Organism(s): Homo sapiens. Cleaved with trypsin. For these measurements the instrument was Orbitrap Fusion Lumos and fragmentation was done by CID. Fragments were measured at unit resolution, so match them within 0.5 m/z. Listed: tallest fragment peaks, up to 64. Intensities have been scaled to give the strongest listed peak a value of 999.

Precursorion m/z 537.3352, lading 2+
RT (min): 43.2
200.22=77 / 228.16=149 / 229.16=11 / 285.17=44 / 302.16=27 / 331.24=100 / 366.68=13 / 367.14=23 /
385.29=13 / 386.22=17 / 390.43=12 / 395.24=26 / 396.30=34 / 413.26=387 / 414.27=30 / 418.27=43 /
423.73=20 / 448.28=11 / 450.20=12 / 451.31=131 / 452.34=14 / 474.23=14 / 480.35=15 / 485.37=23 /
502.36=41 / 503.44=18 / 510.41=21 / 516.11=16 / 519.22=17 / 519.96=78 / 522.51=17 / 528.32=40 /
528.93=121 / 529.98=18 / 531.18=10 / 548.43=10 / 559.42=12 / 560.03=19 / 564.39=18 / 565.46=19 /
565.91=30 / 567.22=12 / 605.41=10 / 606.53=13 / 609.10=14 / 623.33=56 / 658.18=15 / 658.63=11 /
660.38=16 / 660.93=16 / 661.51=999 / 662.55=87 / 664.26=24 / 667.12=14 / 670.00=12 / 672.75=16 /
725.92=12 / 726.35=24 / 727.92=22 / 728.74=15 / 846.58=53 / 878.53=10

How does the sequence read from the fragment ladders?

Precursor: m/z 537.3352; charge: 2+; neutral mass: 1072.656 Da.

y series | from C-terminus | start H2O + H+ (19.018):
y1 451.31: +432.29 = K(+304.21)
y3 661.51: +210.20 = a gap, perhaps L/I + P
y5 846.58: +185.07 = a gap, perhaps A + N, or G + Q
Last y -> MH+ (whole peptide): 227.08 = a gap, perhaps A + R, or L/I + N, or Q + V

b-ion ladder, read starting at the N-terminus, from a single proton (1.007):
b2 228.16: +227.15 = a gap, perhaps A + R, or L/I + N, or Q + V
b3 285.17: +57.01 = G
b4 413.26: +128.09 = Q
b5 510.41: +97.15 = P
b6 623.33: +112.92 = L/I
Whole peptide (MH+, less water) minus the last b ion: 432.32 = K(+304.21)

Combined: <227.15>GQPLK(tmtpro). These steps give only the mass of each gap. Read L as L or I.

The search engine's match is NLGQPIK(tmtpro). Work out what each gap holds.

227.15 = NL (calculated 227.127)
The peptide's calculated mass is 1072.657 Da.

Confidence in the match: 99%
Fragment matches: y(1) = 451.31; y(3) = 661.51; y(5) = 846.58; b(2) = 228.16; b(3) = 285.17; b(4) = 413.26; b(5) = 510.41; b(6) = 623.33; b(4)-NH3 = 396.30; a(2) = 200.22; precursor-H2O++ = 528.32; b(4) isotope = 414.27; y(1) isotope = 452.34; y(3) isotope = 662.55